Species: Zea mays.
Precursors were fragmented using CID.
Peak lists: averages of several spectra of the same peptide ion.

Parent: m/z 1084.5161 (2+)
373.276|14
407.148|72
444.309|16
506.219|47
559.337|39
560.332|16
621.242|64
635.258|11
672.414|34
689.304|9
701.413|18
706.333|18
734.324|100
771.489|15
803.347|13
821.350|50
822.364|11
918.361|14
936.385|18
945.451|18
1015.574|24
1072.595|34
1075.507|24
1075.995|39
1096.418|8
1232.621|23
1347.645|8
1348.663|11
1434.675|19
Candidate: DYQVDLSDC(cam)GPM(ox)VLDALLK
Confidence in the match: 0.99
Runners-up: none
Molecular formula: C93H150N22O33S2 | Calculated mass: 2167.0177 Da | Share of listed intensity explained: 95% | Bonds covered: 14 of 18 | Residues the ladder does not order: D1-Y2, P11-M12, L17-K19
Interpreted peaks: 373.276 = y3, 407.148 = b3, 444.309 = y4, 506.219 = b4, 559.337 = y5, 560.332 = y5 isotope, 621.242 = b5, 672.414 = y6, 706.333 = a6, 734.324 = b6, 771.489 = y7, 803.347 = b7-H2O, 821.350 = b7, 822.364 = b7 isotope, 918.361 = b8-H2O, 936.385 = b8, 945.451 = y17++, 1015.574 = y9, 1072.595 = y10, 1075.507 = precursor-H2O++, 1075.995 = precursor-NH3++, 1096.418 = b9, 1232.621 = y11, 1347.645 = y12, 1348.663 = y12 isotope, 1434.675 = y13